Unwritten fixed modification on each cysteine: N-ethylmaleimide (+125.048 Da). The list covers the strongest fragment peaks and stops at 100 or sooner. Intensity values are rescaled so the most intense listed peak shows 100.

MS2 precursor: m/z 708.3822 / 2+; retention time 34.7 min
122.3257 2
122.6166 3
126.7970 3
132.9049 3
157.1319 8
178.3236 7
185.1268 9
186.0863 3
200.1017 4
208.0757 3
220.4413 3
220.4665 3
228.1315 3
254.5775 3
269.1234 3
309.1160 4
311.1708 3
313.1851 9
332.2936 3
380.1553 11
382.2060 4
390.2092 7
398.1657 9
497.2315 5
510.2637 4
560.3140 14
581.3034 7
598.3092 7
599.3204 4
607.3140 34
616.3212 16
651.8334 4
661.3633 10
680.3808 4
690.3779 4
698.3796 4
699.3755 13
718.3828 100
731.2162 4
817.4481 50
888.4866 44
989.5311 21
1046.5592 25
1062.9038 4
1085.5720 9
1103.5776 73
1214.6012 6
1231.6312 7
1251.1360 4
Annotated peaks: 390.2092 [y(3)] | 560.3140 [y(5)] | 661.3633 [y(6)] | 718.3828 [y(7)] | 817.4481 [y(8)] | 888.4866 [y(9)] | 989.5311 [y(10)] | 1046.5592 [y(11)] | 1103.5776 [y(12)] | 1231.6312 [y(13)] | 616.3212 [y(13) 2+] | 651.8334 [y(14) 2+] | 185.1268 [b(2)] | 313.1851 [b(3)] | 599.3204 [b(7)] | 698.3796 [b(8)] | 1085.5720 [y(12)-H2O] | 1214.6012 [y(13)-NH3] | 607.3140 [y(13)-H2O 2+] | 510.2637 [b(6)-H2O] | 581.3034 [b(7)-H2O] | 680.3808 [b(8)-H2O] | 157.1319 [a(2)] | 699.3755 [parent-H2O 2+] | 186.0863 [int QG] | 200.1017 [int AQ] | 228.1315 [int LN]
Proposed peptide: LAQGGTAVGTGLNTR [secure, 99%]
PTMs: none
Elemental formula: C58H102N20O21
Theoretical neutral mass: 1414.7528 Da
Share of listed intensity explained: 84%
Bonds covered: 11 of 14
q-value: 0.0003
Order not shown by the fragments: G11-L12, N13-R15

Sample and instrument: The study's record names Yarrowia lipolytica and Rhodotorula toruloides. Recorded for this sample: strain: IFO0880; material: cells; method: label-free data-dependent acquisition, Orbitrap Fusion Lumos. The peptides result from digestion with trypsin. Precursors were fragmented using HCD.